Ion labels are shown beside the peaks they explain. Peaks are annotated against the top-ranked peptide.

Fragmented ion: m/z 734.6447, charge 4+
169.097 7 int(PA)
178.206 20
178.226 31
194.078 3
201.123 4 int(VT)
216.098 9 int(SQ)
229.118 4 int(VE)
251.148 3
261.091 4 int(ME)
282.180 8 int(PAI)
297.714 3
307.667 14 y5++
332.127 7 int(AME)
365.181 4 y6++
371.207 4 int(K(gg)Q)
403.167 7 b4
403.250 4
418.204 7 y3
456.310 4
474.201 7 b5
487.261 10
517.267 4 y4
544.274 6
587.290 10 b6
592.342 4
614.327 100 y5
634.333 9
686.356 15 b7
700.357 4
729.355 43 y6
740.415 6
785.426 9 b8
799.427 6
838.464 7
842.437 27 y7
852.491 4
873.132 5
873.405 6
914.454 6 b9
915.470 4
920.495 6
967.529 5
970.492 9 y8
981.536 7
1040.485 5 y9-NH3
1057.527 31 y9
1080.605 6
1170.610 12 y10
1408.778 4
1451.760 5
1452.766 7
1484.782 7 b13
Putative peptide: AAMEALVVEVTK(gg)QPAIISQLDPVNER
How sure: 0.99
Modifications: a diglycine remnant of ubiquitin on K12; Calculated monoisotopic mass: 2934.5485 Da; Share of listed intensity explained: 67%; Bonds covered: 15 of 25; Source protein: ATP-dependent RNA helicase A (DHX9, Q08211); Location: 1105-1130; Species: Homo sapiens; Neutral mass: 2934.550 Da

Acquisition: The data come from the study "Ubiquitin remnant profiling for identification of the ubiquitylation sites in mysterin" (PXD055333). The sample under study is from Homo sapiens. Recorded for this sample: strain: HEK293T; material: cells; genotype: mysterin RING finger and ATPase mutant (H4014N/K2426A/K2775A) overexpression; extract: K-ε-GG ubiquitin remnant peptide enrichment. Protease for the digest: trypsin. Spectra from Orbitrap Fusion Lumos, fragmentation method HCD.